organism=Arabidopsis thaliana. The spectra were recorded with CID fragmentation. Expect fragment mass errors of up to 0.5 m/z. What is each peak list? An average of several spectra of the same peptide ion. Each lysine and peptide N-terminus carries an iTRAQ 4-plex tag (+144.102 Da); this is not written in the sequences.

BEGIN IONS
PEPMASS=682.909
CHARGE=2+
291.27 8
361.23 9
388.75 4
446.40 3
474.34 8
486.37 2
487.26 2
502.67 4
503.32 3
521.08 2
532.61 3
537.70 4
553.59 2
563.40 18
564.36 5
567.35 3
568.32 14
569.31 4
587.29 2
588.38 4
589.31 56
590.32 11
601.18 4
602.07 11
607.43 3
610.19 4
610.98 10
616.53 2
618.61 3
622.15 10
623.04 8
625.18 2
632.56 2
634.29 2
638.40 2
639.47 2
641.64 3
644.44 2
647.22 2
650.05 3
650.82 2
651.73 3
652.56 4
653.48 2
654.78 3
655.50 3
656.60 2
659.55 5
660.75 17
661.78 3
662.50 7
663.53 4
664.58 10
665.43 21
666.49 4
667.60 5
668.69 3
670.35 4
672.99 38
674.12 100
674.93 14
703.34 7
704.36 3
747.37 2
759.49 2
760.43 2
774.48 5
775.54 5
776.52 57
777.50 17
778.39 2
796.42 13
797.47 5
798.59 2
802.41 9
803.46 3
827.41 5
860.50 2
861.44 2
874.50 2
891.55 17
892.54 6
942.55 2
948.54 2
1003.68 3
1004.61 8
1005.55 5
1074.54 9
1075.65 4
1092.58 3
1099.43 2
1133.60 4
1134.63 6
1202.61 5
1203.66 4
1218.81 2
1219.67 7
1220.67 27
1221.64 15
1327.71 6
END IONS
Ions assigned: y1 at 291.27 | b2 at 361.23 | y4++ at 388.75 | b3 at 474.34 | y2 at 563.40 | y2 isotope at 564.36 | y7++ at 567.35 | b4 at 589.31 | b4 isotope at 590.32 | y3-H2O at 644.44 | y3 at 662.50 | y3 isotope at 663.53 | parent-H2O++ at 674.12 | b5 at 703.34 | b5 isotope at 704.36 | y4-NH3 at 759.49 | y4 at 776.52 | y4 isotope at 777.50 | b6 at 802.41 | b6 isotope at 803.46 | y5-NH3 at 874.50 | y5 at 891.55 | y5 isotope at 892.54 | y6 at 1004.61 | y6 isotope at 1005.55 | b7 at 1074.54 | b7 isotope at 1075.65 | y7 at 1133.60
Peptide: SEIDNVKK, 99%
Modified residues: only the fixed ones
Formula: C51[13C]9H105N14[15N]3O18
Theoretical neutral mass: 1363.8036 Da
Cleavages seen: 7 of 7
Residues whose order the peaks leave open: none